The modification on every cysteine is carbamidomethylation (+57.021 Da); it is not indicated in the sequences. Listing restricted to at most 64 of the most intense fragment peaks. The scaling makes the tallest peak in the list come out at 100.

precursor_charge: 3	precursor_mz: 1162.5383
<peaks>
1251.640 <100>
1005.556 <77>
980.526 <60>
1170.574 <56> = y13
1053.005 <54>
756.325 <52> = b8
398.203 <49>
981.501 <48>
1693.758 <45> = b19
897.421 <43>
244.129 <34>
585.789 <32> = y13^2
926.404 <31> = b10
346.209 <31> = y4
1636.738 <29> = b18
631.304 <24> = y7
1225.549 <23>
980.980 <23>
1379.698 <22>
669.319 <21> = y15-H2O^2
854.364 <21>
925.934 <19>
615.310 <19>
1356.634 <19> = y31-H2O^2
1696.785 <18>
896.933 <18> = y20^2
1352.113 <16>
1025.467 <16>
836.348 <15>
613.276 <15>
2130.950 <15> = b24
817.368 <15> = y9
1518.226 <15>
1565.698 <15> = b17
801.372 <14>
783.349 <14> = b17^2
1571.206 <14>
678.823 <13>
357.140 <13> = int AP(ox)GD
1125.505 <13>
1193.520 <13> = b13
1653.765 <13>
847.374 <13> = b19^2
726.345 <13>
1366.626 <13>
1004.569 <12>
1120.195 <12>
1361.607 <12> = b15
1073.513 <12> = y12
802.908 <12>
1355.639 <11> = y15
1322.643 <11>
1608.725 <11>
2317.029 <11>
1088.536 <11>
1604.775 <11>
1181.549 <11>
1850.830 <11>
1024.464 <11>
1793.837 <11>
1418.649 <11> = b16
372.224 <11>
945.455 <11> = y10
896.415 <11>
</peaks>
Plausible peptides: {"GAP(ox)GDRGEP(ox)GPP(ox)GPAGFAGPPGADGQPGAKGEP(ox)GDAGAK": "long shot, 35%", "other": "likely, 65%"}
Measured neutral mass: 3484.593 Da

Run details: Sampled organism(s): Homo sapiens. Sample details: material: dermis (de-epithelialized skin); extract: 4 M guanidine hydrochloride (integral ECM fraction). Proteolysis was carried out with trypsin. These spectra were measured on Q Exactive.